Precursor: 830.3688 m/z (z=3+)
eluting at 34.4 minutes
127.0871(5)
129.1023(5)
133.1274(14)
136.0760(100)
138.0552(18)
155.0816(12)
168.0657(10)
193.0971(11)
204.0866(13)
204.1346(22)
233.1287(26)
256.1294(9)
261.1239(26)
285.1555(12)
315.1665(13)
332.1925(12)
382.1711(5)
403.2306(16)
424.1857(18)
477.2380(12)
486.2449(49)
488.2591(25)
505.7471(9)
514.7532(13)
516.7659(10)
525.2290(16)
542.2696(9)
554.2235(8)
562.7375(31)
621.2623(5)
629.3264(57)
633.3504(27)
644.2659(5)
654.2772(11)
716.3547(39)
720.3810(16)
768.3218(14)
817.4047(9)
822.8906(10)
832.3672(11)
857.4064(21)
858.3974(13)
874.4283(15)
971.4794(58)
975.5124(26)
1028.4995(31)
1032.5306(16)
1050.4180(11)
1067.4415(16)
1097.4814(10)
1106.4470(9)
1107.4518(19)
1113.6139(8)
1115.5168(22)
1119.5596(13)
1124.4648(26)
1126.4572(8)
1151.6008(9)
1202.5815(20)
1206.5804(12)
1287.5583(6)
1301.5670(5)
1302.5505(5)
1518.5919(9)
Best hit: PYYTENGGGQGYSSGPGTSPEAQGK [near certain, 99%]
Monoisotopic mass: 2488.0779 Da | Backbone bonds with an ion: 16 of 24 | Protein match: Hematopoietic progenitor cell antigen CD34 (CD34, P28906) | Organism: Homo sapiens | Precursor neutral mass: 2488.085 Da | Order taken from the database: P1-Y2, G7-Q10, Y12-S14, P20-E21, G24-K25
Assignments: int(GP-CO) 127.0871; y1-H2O+ 129.1023; Y immonium 136.0760; int(GP) 155.0816; y2+ 204.1346; a2+ 233.1287; int(PGT) 256.1294; b2+ 261.1239; y6++ 315.1665; y3+ 332.1925; y4+ 403.2306; b3+ 424.1857; y10-H2O++ 477.2380; y10++ 486.2449; y11-H2O++ 505.7471; y11++ 514.7532; b4+ 525.2290; y6+ 629.3264; b5+ 654.2772; y7+ 716.3547; b6+ 768.3218; y8+ 817.4047; y9-NH3+ 857.4064; y9+ 874.4283; y10+ 971.4794; y11+ 1028.4995; b10-NH3+ 1050.4180; b10+ 1067.4415; b11-H2O+ 1106.4470; b11+ 1124.4648

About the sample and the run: The analysed material came from Homo sapiens. Experimental condition: extract: whole proteome; method: triplex SILAC (light/medium/heavy), basic reversed-phase fractionation, Q Exactive; silac mix: light DMSO, medium lenalidomide 1 uM, heavy lenalidomide 10 uM; fraction: 11. Tandem mass spectra were obtained by HCD.